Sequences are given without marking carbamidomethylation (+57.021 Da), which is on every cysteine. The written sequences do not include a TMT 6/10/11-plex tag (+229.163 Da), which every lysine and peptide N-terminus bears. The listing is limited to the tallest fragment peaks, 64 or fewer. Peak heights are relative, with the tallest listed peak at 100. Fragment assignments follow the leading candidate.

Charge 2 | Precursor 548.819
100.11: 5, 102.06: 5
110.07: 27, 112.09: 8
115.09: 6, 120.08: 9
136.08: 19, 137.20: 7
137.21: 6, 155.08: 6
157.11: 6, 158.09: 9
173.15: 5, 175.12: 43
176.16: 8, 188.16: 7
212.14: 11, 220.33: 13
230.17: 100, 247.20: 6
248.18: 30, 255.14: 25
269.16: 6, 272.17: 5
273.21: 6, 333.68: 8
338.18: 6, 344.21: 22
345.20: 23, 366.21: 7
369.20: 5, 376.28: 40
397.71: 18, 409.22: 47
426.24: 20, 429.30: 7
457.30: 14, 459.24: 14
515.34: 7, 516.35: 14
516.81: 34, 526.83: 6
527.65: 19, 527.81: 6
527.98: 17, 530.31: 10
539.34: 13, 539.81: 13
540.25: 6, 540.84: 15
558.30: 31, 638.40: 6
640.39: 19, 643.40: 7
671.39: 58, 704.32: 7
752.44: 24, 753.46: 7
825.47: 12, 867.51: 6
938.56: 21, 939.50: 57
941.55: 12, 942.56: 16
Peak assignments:
* 230.17 = intact tag
* 671.39 = b4
* 409.22 = y4-NH3
* 175.12 = y1
* 558.30 = b3
* 255.14 = y2-NH3
* 752.44 = y7
* 345.20 = b1
* 426.24 = y4
* 459.24 = b2
* 539.81 = prec-H2O^2
* 825.47 = b6
* 530.31 = a3
* 158.09 = y1-NH3
* 112.09 = immonium R-NH3
* 643.40 = a4
* 638.40 = y6
* 157.11 = y1-H2O
* 272.17 = y2
Ranked matches:
- DNVLPGPR - high
Monoisotopic mass: 1095.6239 Da
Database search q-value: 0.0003
Neutral mass: 1095.623 Da

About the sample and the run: Sample origin: Oceanidesulfovibrio marinus. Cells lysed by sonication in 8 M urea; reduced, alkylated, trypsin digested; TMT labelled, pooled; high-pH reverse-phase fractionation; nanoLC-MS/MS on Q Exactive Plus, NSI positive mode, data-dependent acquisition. The sample: run type: fraction series; strain: CS1; material: cells. The protease used was trypsin. The mass spectrometer used was Q Exactive Plus, with HCD as the fragmentation method.